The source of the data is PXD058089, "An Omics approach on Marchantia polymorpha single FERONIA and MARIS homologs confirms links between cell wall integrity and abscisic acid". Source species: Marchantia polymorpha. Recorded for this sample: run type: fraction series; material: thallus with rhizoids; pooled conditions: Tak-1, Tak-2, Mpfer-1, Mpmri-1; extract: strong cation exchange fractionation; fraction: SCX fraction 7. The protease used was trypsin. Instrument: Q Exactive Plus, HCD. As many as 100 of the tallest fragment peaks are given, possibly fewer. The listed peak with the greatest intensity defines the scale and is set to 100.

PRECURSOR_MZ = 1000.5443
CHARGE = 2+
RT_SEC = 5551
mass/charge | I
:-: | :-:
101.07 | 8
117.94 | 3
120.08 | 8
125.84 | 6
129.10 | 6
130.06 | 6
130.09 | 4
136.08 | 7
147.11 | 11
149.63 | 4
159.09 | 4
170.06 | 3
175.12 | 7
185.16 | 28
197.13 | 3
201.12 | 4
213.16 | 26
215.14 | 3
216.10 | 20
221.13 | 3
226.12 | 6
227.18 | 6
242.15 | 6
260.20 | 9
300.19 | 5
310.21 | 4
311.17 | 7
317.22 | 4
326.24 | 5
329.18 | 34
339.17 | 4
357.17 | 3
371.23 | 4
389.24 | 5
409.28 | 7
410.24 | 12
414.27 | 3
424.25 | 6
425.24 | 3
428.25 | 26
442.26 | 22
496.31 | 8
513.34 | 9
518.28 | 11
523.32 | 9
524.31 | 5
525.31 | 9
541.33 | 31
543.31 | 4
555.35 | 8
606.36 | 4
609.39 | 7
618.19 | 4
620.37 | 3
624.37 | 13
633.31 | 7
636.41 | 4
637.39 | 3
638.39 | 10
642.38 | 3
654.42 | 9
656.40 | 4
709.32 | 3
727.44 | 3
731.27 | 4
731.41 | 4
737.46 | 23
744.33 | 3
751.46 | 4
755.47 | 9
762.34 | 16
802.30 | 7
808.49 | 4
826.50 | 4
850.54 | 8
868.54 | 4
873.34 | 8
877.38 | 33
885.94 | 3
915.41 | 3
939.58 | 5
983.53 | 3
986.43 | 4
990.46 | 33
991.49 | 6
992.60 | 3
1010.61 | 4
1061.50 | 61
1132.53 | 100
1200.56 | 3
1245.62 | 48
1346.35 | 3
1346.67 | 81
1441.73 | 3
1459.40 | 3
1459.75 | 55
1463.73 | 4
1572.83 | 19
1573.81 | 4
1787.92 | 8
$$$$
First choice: VISQLLTLAAIDEDEEIK
Match probability: 99%
Explained intensity: 77% | Cleavages seen: 16 of 17 | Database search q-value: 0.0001 | Neutral mass: 1999.074 Da
Annotated peaks:
y10 1132.53
y12 1346.67
y9 1061.50
y13 1459.75
y11 1245.62
int(ISQ) 329.18
y8 990.46
y7 877.38
b5 541.33
a2 185.16
b2 213.16
b4 428.25
b7-H2O 737.46
int(ISQL) 442.26
int(SQ) 216.10
y14 1572.83
y6 762.34
b4-H2O 410.24
y1 147.11
y4 518.28
b7 755.47
b5-H2O 523.32
b6 654.42
y2 260.20
a5 513.34
y16 1787.92
b8-H2O 850.54
imm Q 101.07
y5 633.31
int(ISQ-H2O) 311.17
int(LL) 227.18
y1-H2O 129.10
int(QL) 242.15
b9 939.58
y3 389.24
b3 300.19
b5-NH3 524.31
int(IS) 201.12
y1-NH3 130.09
y3-H2O 371.23
b8 868.54
b6-H2O 636.41
b10 1010.61
y13-H2O 1441.73
int(LT) 215.14
y16-NH3²⁺ 885.94
b6-NH3 637.39
int(LT-H2O) 197.13